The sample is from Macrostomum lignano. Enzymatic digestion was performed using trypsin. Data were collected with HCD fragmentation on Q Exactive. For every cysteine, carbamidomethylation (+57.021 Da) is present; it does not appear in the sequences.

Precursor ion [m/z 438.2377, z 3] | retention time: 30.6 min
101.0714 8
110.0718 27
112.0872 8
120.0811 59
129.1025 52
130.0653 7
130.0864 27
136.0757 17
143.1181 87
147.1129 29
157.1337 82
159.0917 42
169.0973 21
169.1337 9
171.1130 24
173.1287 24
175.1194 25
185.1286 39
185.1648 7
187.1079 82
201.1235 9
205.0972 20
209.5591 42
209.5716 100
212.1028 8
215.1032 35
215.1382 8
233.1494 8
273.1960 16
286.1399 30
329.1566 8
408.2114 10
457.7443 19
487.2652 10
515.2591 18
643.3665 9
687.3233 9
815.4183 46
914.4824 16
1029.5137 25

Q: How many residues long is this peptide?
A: Its length is 12 residues.

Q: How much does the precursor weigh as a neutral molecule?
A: Take the m/z, subtract 1.00728, multiply what remains by 3, and you get 1311.691 Da.

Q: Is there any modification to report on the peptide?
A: Negative.

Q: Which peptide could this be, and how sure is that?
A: {"LAVDVGDRPGWK": "99%"}

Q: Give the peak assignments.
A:
* 112.0872 = imm R-NH3
* 129.1025 = y1-H2O
* 130.0864 = y1-NH3
* 147.1129 = y1
* 157.1337 = a2
* 159.0917 = imm W
* 185.1286 = b2
* 286.1399 = internal AVD
* 329.1566 = internal GDR
* 408.2114 = y7 2+
* 457.7443 = y8 2+
* 487.2652 = y4
* 515.2591 = y9 2+
* 643.3665 = y5
* 815.4183 = y7
* 914.4824 = y8
* 1029.5137 = y9

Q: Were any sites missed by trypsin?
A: Missed sites: 0.

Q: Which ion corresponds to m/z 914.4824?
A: The signal at m/z 914.4824 is annotated y8: the last 8 residues (VGDRPGWK), charge 1+.

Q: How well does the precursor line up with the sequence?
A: From the calculated m/z, 438.2385, an error of -1.7 ppm follows.

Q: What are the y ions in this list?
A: y1, y4, y5, y7, y8 and y9.